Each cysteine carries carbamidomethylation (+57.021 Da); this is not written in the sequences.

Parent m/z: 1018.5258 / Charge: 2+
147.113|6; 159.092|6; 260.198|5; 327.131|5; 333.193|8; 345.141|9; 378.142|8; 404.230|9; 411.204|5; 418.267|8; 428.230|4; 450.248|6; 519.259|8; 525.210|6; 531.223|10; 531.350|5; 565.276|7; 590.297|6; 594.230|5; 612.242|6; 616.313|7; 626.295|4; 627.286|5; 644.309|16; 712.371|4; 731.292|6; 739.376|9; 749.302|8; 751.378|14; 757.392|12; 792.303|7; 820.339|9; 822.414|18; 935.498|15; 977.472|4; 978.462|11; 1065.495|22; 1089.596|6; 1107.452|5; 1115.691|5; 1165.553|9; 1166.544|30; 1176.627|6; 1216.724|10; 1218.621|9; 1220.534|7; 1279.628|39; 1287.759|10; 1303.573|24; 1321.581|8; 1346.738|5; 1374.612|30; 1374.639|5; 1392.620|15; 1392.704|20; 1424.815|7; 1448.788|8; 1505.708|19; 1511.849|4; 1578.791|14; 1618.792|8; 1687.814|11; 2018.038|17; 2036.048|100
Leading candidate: (-17.03)-QHEFSHATGELTALLSAIK - secure, 99%
Mods: cyclisation to pyroglutamate on the N-terminus; Calculated mass: 2035.0375 Da; Share of listed intensity explained: 45%; Bond coverage: 13 of 18; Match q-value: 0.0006
Peak annotations: 147.113 -> y1 +K | 260.198 -> y2 +I | 418.267 -> y4 +SA | 531.350 -> y5 +L | 1216.724 -> y12 | 1287.759 -> y13 +A | 1424.815 -> y14 +H | 1511.849 -> y15 +S | 378.142 -> b3 +(-17.03)-QHE | 525.210 -> b4 +F | 612.242 -> b5 +S | 749.302 -> b6 +H | 820.339 -> b7 +A | 1107.452 -> b10 +TGE | 1220.534 -> b11 +L | 1321.581 -> b12 +T | 1392.620 -> b13 +A | 1505.708 -> b14 +L | 1618.792 -> b15 +L | 594.230 -> b5-H2O | 731.292 -> b6-H2O | 1303.573 -> b12-H2O | 1374.612 -> b13-H2O | 1687.814 -> b16-H2O | 2036.048 -> p

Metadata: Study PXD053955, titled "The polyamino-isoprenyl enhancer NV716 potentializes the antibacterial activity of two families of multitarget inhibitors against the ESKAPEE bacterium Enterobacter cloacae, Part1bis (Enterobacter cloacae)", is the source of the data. Source organism: Enterobacter cloacae. The study tests whether the membrane-permeabilizing enhancer NV716 lets oxadiazolone (OX) and cyclipostin/cyclophostin (CyC) inhibitors act on Enterobacter cloacae. It identifies their protein targets by click-chemistry activity-based protein profiling. Cultures were treated with alkyne probes iBPyneOX or CyC32yne plus NV716, or DMSO plus NV716 as the control. Biotin-clicked proteins were enriched on streptavidin and compared by label-free quantification. Experimental condition: strain: ATCC 23355; material: cell lysate; extract: streptavidin enrichment of click-labelled proteins. Peptides were produced with trypsin as the protease. Measurements were performed with Q Exactive Plus as the instrument. These are deconvoluted peaks, so an ion of higher charge, the precursor included, can appear at its 1+ m/z.